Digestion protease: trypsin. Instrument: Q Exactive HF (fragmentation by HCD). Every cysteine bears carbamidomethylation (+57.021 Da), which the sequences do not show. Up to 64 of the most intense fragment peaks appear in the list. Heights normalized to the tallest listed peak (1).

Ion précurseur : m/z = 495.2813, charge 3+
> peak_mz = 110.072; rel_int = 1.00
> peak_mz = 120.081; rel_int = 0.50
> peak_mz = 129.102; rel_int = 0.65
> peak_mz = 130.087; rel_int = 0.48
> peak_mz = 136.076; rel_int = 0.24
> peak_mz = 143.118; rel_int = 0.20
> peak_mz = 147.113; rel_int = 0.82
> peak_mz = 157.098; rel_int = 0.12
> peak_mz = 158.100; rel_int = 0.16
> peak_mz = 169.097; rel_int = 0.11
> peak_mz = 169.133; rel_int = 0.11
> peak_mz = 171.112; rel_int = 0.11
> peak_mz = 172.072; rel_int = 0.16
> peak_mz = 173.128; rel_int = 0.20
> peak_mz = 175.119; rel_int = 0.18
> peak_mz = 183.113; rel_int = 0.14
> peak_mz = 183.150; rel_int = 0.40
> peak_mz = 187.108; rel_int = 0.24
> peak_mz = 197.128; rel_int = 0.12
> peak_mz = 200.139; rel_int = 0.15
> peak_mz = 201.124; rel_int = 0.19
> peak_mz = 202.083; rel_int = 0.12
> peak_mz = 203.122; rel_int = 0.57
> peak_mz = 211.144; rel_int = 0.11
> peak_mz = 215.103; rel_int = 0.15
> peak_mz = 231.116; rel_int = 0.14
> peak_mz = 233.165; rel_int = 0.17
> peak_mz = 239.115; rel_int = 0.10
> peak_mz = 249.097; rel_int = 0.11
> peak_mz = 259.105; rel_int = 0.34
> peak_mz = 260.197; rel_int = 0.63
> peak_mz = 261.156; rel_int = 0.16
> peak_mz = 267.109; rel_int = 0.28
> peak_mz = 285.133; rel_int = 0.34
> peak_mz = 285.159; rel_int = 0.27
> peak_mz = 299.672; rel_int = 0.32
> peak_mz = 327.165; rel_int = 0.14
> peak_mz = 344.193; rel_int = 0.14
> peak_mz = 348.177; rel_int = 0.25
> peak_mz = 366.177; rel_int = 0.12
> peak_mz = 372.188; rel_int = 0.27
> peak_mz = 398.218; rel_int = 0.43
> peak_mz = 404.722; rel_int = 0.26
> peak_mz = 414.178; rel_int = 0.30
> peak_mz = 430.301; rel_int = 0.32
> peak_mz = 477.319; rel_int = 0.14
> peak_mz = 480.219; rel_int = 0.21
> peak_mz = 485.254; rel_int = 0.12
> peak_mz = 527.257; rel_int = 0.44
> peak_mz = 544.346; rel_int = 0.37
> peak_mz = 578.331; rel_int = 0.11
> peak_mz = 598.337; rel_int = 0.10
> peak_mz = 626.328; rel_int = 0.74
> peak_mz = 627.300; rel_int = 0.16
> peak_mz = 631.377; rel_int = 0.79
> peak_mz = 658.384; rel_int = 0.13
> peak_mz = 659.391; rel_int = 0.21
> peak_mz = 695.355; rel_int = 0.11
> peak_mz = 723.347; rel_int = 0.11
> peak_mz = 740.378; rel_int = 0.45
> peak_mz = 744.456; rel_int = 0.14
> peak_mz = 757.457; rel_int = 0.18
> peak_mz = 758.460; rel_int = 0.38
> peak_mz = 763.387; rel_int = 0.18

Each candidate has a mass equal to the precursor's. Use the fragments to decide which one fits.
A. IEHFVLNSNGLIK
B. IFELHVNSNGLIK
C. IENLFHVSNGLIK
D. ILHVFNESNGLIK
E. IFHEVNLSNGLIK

Selected: E, IFHEVNLSNGLIK. Matched b and y ion counts: 7 for A, 6 for B, 5 for C, 5 for D and 11 for E.

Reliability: 0.99
Fragment matches:
m/z 110.072: immonium H
m/z 120.081: immonium F
m/z 129.102: y1-H2O
m/z 130.087: y1-NH3
m/z 143.118: int. GL-CO
m/z 147.113: y1
m/z 171.112: int. GL
m/z 172.072: int. NG
m/z 173.128: int. LS-CO
m/z 183.113: int. LS-H2O
m/z 201.124: int. LS
m/z 202.083: int. SN
m/z 233.165: a2
m/z 239.115: int. HE-CO
m/z 249.097: int. HE-H2O
m/z 259.105: int. SNG
m/z 260.197: y2
m/z 261.156: b2
m/z 267.109: int. HE
m/z 285.133: int. FH
m/z 366.177: int. HEV
m/z 372.188: int. LSNG
m/z 398.218: b3
m/z 414.178: int. FHE
m/z 430.301: y4
m/z 480.219: int. HEVN
m/z 527.257: b4
m/z 544.346: y5
m/z 598.337: a5
m/z 626.328: b5
m/z 631.377: y6
m/z 723.347: b6-NH3
m/z 740.378: b6
m/z 744.456: y7